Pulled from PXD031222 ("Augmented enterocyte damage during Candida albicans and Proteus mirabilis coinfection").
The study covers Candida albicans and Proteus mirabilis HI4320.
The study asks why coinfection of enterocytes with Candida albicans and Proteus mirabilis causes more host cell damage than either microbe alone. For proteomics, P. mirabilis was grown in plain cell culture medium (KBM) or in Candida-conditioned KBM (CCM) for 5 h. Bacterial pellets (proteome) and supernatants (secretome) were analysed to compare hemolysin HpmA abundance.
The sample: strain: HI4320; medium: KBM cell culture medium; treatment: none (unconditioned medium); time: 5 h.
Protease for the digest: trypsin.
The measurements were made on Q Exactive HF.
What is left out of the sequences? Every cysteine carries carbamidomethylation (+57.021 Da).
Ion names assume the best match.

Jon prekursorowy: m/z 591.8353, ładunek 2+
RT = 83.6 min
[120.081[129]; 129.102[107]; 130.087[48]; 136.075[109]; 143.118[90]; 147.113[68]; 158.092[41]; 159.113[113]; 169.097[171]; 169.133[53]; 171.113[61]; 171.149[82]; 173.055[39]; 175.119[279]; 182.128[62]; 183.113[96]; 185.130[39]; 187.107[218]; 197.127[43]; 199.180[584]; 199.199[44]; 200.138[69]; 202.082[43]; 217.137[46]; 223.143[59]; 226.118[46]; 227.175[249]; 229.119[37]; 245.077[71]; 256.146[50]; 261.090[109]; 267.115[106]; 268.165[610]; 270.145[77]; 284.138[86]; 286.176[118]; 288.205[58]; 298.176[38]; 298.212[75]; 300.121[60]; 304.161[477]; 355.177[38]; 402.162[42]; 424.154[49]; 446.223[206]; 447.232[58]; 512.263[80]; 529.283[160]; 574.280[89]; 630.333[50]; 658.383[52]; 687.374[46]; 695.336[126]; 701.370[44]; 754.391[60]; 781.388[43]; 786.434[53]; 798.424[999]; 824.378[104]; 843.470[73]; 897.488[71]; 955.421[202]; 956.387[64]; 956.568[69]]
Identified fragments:
175.119 → y1 +R
529.283 → y4 +PWA
630.333 → y5 +T
701.370 → y6 +A
798.424 → y7 +P
897.488 → y8 +V
187.107 → b2 +VS
286.176 → b3 +V
158.092 → y1-NH3
512.263 → y4-NH3
781.388 → y7-NH3
169.097 → b2-H2O
268.165 → b3-H2O
159.113 → a2
270.145 → internal PAT
355.177 → internal PWA
Likeliest peptide: VSVVPATPWAR
Estimated confidence: 0.99
Modified residues: none; Calculated monoisotopic mass: 1181.6557 Da; Explained intensity: 40%; Bond coverage: 7 of 10; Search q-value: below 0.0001; Taxon: Proteus mirabilis; Observed mass: 1181.656 Da; Stretches of unproven order: V1-S2, P8-A10
Looks chimeric with: LIAVVLGAPSDK (2+, m/z 591.86): y1 147.113, b2 227.175, b3 298.212, y4 446.223, y6 574.280, y8 786.434